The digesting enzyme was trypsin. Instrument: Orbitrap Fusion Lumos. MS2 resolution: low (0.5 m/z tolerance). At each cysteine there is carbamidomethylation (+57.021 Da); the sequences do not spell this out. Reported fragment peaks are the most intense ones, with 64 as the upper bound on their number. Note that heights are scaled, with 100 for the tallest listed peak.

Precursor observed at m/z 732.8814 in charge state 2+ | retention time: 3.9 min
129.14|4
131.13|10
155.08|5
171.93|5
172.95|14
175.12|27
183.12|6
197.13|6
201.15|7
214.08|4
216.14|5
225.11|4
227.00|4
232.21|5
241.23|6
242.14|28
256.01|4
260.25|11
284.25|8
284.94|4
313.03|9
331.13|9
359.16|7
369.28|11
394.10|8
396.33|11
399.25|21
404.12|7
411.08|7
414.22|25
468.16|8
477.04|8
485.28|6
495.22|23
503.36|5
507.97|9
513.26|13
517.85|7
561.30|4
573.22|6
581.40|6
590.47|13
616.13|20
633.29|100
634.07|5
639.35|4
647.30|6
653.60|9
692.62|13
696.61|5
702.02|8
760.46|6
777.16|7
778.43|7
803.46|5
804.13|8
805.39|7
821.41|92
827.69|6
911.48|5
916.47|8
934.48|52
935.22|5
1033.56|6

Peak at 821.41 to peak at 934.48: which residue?
A difference of 113.07 is observed; it matches leucine or isoleucine (L/I), residue mass 113.08.

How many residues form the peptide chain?
It contains 14 residues.

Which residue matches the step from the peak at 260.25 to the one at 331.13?
Peak-to-peak difference 70.88; matches alanine (A), residue mass 71.04.

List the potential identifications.
TGTATVLSTPHSHR - 99%

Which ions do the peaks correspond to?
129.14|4 ?
131.13|10 a2
155.08|5 ?
171.93|5 ?
172.95|14 ?
175.12|27 y1
183.12|6 ?
197.13|6 ?
201.15|7 ?
214.08|4 ?
216.14|5 ?
225.11|4 ?
227.00|4 ?
232.21|5 a3
241.23|6 ?
242.14|28 b3-H2O
256.01|4 ?
260.25|11 b3
284.25|8 ?
284.94|4 ?
313.03|9 b4-H2O
331.13|9 b4
359.16|7 ?
369.28|11 ?
394.10|8 ?
396.33|11 ?
399.25|21 y3
404.12|7 a5
411.08|7 ?
414.22|25 b5-H2O
468.16|8 ?
477.04|8 ?
485.28|6 ?
495.22|23 ?
503.36|5 a6
507.97|9 ?
513.26|13 b6-H2O
517.85|7 ?
561.30|4 ?
573.22|6 ?
581.40|6 ?
590.47|13 ?
616.13|20 ?
633.29|100 y5
634.07|5 ?
639.35|4 ?
647.30|6 ?
653.60|9 ?
692.62|13 ?
696.61|5 ?
702.02|8 ?
760.46|6 ?
777.16|7 ?
778.43|7 ?
803.46|5 y7-H2O
804.13|8 ?
805.39|7 ?
821.41|92 y7
827.69|6 ?
911.48|5 b10-H2O
916.47|8 y8-H2O
934.48|52 y8
935.22|5 ?
1033.56|6 y9

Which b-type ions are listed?
b3 and b4.